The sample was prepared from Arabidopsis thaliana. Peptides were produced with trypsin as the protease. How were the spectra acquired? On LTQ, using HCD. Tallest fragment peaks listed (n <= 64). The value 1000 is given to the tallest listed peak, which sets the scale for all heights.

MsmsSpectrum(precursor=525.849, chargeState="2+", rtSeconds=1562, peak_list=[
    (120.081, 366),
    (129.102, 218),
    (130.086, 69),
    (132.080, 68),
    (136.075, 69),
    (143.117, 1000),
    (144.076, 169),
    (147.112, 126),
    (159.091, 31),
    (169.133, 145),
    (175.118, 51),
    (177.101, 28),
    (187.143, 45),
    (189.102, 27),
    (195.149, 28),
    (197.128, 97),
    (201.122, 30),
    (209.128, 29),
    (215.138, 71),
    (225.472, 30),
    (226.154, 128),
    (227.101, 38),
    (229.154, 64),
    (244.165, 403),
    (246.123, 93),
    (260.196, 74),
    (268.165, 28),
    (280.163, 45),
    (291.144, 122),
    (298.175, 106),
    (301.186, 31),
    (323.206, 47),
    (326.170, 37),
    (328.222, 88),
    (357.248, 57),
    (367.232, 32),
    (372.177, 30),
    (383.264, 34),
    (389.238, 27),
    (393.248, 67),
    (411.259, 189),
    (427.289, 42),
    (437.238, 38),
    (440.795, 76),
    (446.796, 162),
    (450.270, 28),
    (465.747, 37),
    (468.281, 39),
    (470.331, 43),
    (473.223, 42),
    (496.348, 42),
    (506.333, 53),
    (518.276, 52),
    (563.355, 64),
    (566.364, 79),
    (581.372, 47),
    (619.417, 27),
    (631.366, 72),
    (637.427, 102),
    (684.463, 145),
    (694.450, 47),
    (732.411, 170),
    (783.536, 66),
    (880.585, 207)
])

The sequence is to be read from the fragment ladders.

The 2+ precursor at m/z 525.849 corresponds to a neutral mass of 1049.683 Da.

y ladder as read from the C-terminus, with water plus a proton (19.018) as the base:
y1 147.112: +128.094 = K
y2 244.165: +97.053 = P
y3 357.248: +113.083 = L/I
y4 470.331: +113.083 = L/I
y6 684.463: +214.132 = a gap that fits L/I + T (order open)
y7 783.536: +99.073 = V
y8 880.585: +97.049 = P
Gap between the last y ion and the whole peptide (MH+): 170.11 = L/I with the terminal +57.02

Take a proton (1.007) as the start and read the b series from the N-terminus:
b? 268.165: +267.158 = an unresolved gap
b? 367.232: +99.067 = V
b? 468.281: +101.049 = T
b? 694.450: +226.169 = a gap consistent with L/I + L/I
Remainder from the last b ion to MH+ minus water: 338.23 = an unresolved gap

The complement of y 470.331 lies 113.09 from b 468.281: L/I

Peptide match [+57.0215]-IPVTIIIPK; calc. mass 1049.685 Da. The mass differences alone cannot distinguish L from I.

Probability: 0.90
Peak assignments:
y1 +K: 147.112
y2 +P: 244.165
y3 +I: 357.248
y4 +I: 470.331
y6 +TI: 684.463
y7 +V: 783.536
y8 +P: 880.585
y8 2+: 440.795
b2 +[+57.0215]-IP: 268.165
b3 +V: 367.232
b4 +T: 468.281
b6 +II: 694.450
y1-H2O: 129.102
y1-NH3: 130.086
y2-H2O: 226.154
y7-H2O 2+: 383.264
b4-H2O: 450.270
b5-H2O: 563.355
a1: 143.117
internal-PV-CO: 169.133
internal-TI-CO: 187.143
internal-PV: 197.128
internal-VT: 201.122
internal-TI: 215.138
internal-PVT-H2O: 280.163
internal-PVT: 298.175
internal-TII: 328.222
internal-PVTI: 411.259
internal-VTII: 427.289
internal-PVTIII: 637.427